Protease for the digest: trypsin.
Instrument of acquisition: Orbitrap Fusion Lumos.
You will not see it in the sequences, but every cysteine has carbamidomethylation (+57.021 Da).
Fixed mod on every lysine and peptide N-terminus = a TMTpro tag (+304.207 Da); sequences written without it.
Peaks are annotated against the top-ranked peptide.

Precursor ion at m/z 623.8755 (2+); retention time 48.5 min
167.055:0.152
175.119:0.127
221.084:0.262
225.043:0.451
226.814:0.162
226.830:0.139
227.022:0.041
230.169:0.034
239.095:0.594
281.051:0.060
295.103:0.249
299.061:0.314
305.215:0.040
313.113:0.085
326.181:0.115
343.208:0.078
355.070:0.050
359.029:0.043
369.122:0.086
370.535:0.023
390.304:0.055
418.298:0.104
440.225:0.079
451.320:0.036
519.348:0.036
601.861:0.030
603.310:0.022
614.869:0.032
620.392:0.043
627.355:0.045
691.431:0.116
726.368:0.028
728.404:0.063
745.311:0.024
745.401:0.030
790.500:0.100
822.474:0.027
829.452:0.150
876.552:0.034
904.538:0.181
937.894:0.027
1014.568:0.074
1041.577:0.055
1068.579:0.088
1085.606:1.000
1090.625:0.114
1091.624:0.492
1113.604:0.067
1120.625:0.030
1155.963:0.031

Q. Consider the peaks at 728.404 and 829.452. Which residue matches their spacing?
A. The observed gap, 101.048, agrees with the residue mass of threonine (T), 101.048.

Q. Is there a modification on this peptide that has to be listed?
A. No reportable modification.

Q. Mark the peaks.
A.
175.119 y(1) +R
343.208 y(3) +PA
627.355 y(6) +AVN
728.404 y(7) +T
829.452 y(8) +T
418.298 b(1) +L
519.348 b(2) +T
620.392 b(3) +T
691.431 b(4) +A
790.500 b(5) +V
904.538 b(6) +N
326.181 y(3)-NH3
440.225 y(4)-NH3
390.304 a(1)
876.552 a(6)
614.869 p-H2O 2+
305.215 tag ion

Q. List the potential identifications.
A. LTTAVNPAR
Match confidence: 99%

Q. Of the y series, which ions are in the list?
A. y1, y3, y6, y7 and y8.